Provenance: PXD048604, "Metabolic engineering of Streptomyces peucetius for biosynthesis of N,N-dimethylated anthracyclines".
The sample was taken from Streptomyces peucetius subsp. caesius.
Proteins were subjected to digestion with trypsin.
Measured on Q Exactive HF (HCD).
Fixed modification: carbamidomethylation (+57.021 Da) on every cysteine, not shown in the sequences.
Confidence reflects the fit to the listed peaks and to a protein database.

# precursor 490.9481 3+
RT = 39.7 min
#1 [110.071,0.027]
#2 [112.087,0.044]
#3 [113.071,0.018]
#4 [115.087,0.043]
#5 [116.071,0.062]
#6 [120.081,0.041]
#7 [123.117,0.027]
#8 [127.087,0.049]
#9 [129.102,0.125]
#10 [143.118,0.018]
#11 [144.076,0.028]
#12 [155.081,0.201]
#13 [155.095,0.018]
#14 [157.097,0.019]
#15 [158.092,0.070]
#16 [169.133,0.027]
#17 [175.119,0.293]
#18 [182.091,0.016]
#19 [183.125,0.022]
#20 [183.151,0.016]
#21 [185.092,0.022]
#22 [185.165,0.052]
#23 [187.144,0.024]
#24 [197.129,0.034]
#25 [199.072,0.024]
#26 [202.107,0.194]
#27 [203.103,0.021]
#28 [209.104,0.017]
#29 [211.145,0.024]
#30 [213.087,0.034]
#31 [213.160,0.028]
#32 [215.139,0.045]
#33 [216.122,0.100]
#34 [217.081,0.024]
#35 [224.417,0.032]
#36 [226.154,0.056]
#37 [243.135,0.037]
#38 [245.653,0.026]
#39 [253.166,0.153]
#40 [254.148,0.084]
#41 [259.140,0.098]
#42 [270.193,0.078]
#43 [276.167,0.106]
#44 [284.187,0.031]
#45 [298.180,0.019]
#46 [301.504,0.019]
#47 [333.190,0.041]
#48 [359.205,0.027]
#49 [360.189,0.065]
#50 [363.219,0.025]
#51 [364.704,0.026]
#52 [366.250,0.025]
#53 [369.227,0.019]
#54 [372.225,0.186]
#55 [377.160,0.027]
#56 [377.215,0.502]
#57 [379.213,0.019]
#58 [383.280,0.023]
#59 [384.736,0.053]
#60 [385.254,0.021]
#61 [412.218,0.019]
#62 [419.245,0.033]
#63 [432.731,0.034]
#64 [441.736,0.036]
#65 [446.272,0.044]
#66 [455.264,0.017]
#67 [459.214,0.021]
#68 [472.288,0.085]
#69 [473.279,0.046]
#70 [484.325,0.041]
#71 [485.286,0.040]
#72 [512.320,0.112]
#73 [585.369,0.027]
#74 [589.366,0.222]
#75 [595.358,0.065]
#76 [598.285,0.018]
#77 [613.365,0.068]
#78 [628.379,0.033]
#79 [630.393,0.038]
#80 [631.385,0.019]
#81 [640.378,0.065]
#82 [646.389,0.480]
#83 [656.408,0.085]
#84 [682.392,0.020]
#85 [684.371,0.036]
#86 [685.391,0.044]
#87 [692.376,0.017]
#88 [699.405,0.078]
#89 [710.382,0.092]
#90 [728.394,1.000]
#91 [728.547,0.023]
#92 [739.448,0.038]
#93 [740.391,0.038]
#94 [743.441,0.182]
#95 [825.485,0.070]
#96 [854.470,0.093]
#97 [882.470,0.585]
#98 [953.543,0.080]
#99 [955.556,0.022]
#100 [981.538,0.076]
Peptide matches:
1. LRLETDPGVLTTR (very high)
Mods: none
Theoretical neutral mass: 1469.8202 Da
Matched intensity: 76%
Bond coverage: 11 of 12
Protein: Transcription termination factor Rho (rho, A0ABY6IBZ3)
Position in protein: 406-418
Neutral mass: 1469.822 Da
Order taken from the database: L1-R2
What each peak is: immonium R-NH3 at 112.09, b2-NH3++ at 127.09, GV-CO internal at 129.10, PG internal at 155.08, GV internal at 157.10, y1-NH3 at 158.09, y1 at 175.12, DP-CO internal at 185.09, VL-CO internal at 185.17, LT-CO internal at 187.14, LT-H2O internal at 197.13, TD-H2O internal at 199.07, TT internal at 203.10, DP internal at 213.09, VL internal at 213.16, LT internal at 215.14, TD internal at 217.08, LE internal at 243.14, y4++ at 245.65, b2-NH3 at 253.17, PGV internal at 254.15, y2-NH3 at 259.14, b2 at 270.19, y2 at 276.17, b5-H2O++ at 298.18, y3-H2O at 359.21, y3-NH3 at 360.19, y7-H2O++ at 363.22, b6++ at 364.70, b3-NH3 at 366.25, y7++ at 372.23, y3 at 377.22, b3 at 383.28, b8-H2O++ at 432.73, b8++ at 441.74, y4-H2O at 472.29, a4 at 484.33, b4 at 512.32, a5 at 585.37, y5 at 589.37, b5-H2O at 595.36, b5 at 613.37, y6-H2O at 628.38, y6 at 646.39, b6-H2O at 710.38, b6 at 728.39, y7 at 743.44, a8 at 854.47, b8 at 882.47, a9 at 953.54, b9 at 981.54